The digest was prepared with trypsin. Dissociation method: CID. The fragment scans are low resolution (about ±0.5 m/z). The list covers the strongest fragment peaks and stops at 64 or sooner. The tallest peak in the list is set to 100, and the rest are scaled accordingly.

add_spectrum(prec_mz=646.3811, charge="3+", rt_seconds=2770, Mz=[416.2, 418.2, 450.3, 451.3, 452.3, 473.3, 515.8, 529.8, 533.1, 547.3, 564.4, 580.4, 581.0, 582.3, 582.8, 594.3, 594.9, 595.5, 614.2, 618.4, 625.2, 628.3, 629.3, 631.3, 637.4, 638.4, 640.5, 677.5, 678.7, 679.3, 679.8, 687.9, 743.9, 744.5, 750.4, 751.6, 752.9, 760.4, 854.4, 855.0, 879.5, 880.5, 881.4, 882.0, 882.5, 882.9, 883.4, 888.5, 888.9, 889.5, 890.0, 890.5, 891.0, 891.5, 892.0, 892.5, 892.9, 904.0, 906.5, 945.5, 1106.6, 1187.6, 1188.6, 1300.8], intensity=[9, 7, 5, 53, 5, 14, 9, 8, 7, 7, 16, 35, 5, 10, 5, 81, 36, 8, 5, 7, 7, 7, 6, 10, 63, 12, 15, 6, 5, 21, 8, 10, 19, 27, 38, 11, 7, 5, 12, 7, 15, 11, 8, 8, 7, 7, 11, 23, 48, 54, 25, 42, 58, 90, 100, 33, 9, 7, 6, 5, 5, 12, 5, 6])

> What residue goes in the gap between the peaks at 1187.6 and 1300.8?
The spacing comes out at 113.2. That corresponds to leucine or isoleucine (L/I), residue mass 113.1.

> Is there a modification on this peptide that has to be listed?
Yes, specifically a TMTpro tag on the N-terminus and a TMTpro tag on K11.

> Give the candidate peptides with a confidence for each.
[TMTpro]-LRQENIELGEK[TMTpro]
Est. probability: 0.99

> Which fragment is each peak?
416.2: b4^2
418.2: b1
451.3: y1
452.3: y1 iso1
473.3: b5^2
529.8: b6^2
580.4: y2
594.3: b7^2
618.4: y8^2
637.4: y3
638.4: y3 iso1
640.5: p-H2O^3
679.3: b9^2
743.9: b10^2
750.4: y4
751.6: y4 iso1
760.4: y10^2
879.5: y5
880.5: y5 iso1
945.5: b5
1106.6: y7
1187.6: b7
1188.6: b7 iso1
1300.8: b8

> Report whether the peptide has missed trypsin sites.
Cleavage did not occur after R2; the total is 1.

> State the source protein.
Gamma-taxilin (TXLNG, Q9NUQ3), residues 265 to 275.

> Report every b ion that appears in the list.
b1, b4, b5, b6, b7, b8, b9 and b10.

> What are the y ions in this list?
y1, y2, y3, y4, y5, y7, y8 and y10.